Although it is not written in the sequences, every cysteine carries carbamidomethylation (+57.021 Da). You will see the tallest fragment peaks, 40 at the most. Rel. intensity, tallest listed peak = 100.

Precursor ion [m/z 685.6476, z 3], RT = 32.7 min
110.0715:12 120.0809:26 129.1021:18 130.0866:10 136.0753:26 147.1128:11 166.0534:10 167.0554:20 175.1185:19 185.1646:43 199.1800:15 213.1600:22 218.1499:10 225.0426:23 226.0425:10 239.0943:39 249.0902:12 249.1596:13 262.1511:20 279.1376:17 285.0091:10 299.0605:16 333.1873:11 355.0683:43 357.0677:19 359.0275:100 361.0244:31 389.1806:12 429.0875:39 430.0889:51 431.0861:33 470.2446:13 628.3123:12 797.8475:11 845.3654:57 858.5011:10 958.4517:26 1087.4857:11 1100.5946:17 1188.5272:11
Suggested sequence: VLTM[+15.9949]GDFSTELCGGTHASR 0.99
Molecular formula: C84H135N25O31S2; Theoretical neutral mass: 2053.9197 Da; Precursor error: +0.6 ppm; Explained intensity: 32%; Cleavages seen: 11 of 18; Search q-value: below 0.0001; Observed mass: 2053.921 Da; Stretches of unproven order: V1-L2, T3-M4, G5-S8, C12-G13, G14-T15
Fragment matches:
mz,ion
110.0715,Imm-H
120.0809,Imm-F
175.1185,y1
185.1646,a2
213.1600,b2
262.1511,y2
333.1873,y3
470.2446,y4
628.3123,y6
797.8475,y15(2+)
845.3654,y8
958.4517,y9
1087.4857,y10
1188.5272,y11

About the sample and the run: The protease here was trypsin. The fragmentation method was HCD, and the measurements were made on Q Exactive.